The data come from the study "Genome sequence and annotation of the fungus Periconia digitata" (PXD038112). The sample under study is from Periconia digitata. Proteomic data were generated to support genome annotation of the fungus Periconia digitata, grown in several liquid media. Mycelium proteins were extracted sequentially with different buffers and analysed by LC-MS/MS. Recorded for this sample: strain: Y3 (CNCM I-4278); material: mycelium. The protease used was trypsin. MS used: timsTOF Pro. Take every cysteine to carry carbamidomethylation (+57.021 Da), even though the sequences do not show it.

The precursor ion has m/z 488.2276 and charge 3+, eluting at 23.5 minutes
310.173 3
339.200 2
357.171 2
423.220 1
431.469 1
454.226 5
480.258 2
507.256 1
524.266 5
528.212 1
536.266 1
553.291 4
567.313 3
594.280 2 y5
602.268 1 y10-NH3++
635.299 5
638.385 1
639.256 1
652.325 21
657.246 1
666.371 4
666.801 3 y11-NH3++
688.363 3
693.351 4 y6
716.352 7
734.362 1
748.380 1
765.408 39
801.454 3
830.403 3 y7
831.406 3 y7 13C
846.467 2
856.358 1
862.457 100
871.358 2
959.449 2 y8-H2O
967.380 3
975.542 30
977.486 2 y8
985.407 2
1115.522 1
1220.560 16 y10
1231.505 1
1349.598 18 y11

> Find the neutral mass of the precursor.
M = (m/z − 1.00728) × 3 = 1461.661 Da.

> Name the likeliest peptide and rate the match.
{"IEDQFHVDNFAK": "98%"}

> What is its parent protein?
Non-heme halogenase (PDIGIT_LOCUS13718, A0A9W4UPH7), residues 492 to 503.

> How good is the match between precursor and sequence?
The error is -19.0 ppm relative to the theoretical m/z of 488.2369.

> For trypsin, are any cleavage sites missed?
No missed cleavages.

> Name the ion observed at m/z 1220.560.
The peak at m/z 1220.560 is y10: the last 10 residues (DQFHVDNFAK), charge 1+.